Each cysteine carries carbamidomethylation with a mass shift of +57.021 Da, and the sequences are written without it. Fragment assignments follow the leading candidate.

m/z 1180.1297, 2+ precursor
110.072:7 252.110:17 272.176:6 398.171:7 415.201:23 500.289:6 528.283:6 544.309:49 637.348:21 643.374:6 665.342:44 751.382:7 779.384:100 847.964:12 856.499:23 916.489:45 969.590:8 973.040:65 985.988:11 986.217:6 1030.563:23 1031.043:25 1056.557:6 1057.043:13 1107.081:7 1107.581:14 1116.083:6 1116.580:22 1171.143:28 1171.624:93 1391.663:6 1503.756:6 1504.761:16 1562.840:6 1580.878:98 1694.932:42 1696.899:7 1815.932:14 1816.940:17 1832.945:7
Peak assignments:
y5: 544.309
y6: 643.374
y8: 856.499
y9: 969.590
y15: 1580.878
y16: 1694.932
y16++: 847.964
y17++: 916.489
y18++: 973.040
y19++: 1030.563
b3: 415.201
b4: 528.283
b5: 665.342
b6: 779.384
b13: 1503.756
b16: 1815.932
b19++: 1056.557
b20++: 1107.081
y15-H2O: 1562.840
a2: 272.176
a4: 500.289
a5: 637.348
precursor-H2O++: 1171.143
precursor-NH3++: 1171.624
int HN: 252.110
Imm-H: 110.072
b20++ isotope: 1107.581
b16 isotope: 1816.940
Best candidate: WIDIHNPATNEVIGRVPQATK
P(correct): 0.99
Lower-ranked matches: none
Modified residues: none
Elemental formula: C105H167N31O31
Monoisotopic mass: 2358.2444 Da
Matched intensity: 85%
Backbone bonds with an ion: 11 of 20
From protein: Methylmalonate-semialdehyde/malonate-semialdehyde dehydrogenase [acylating], mitochondrial (ALDH6A1, Q02252)
Protein positions: 56-76
Organism: Homo sapiens
Measured neutral mass: 2358.245 Da

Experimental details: The biological material was derived from Homo sapiens. For digestion, trypsin was used. Fragmentation type: HCD.